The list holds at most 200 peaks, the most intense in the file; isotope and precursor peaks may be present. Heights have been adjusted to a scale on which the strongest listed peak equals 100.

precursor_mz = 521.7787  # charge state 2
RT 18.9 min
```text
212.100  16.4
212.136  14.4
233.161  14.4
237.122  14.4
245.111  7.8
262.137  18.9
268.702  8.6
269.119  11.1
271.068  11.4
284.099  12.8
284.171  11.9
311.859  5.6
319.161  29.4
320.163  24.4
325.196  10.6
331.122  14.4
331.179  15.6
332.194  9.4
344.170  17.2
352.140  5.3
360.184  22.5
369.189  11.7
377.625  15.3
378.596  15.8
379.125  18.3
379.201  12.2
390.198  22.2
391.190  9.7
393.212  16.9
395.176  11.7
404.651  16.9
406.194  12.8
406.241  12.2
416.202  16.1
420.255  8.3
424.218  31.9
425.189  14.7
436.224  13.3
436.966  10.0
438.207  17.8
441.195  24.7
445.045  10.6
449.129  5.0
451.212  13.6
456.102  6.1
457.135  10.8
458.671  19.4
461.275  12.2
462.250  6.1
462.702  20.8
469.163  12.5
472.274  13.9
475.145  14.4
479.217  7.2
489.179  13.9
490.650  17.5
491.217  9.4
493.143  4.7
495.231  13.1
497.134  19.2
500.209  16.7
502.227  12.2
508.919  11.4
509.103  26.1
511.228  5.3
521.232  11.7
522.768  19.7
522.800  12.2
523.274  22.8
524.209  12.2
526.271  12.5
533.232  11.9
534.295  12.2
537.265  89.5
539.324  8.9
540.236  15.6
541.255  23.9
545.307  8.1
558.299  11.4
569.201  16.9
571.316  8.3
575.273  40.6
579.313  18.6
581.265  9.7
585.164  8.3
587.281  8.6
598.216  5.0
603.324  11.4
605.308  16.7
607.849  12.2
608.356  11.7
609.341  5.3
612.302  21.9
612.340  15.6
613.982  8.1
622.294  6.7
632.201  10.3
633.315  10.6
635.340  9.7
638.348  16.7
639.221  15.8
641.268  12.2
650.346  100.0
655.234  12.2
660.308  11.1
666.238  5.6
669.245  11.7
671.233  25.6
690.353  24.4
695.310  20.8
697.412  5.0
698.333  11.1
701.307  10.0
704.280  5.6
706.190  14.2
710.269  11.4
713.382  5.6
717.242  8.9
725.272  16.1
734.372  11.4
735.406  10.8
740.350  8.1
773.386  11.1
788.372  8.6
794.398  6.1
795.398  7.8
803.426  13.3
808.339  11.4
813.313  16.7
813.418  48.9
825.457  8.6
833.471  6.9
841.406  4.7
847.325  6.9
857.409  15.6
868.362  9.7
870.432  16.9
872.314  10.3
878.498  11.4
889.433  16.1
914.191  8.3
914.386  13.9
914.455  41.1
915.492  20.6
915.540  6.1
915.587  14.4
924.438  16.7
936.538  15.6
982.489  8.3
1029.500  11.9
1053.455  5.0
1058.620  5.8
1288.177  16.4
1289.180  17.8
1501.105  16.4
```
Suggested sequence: KTYLFAGDK, probability 99%
Cleavages seen: 7 of 8 | Measured neutral mass: 1041.543 Da | Order not shown by the fragments: D8-K9
Explained peaks: y6 = 650.346; y5 = 537.265; y7 = 813.418; y8 = 914.455; internal YLF = 424.218; y3 = 319.161; y4 = 390.198; y2 = 262.137; b3 = 393.212; b2-H2O = 212.136; y6-NH3 = 633.315; internal LFA = 332.194; y2-NH3 = 245.111; y7-H2O = 795.398

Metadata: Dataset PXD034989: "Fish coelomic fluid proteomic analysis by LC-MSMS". Digest: trypsin. The instrument used was timsTOF Pro.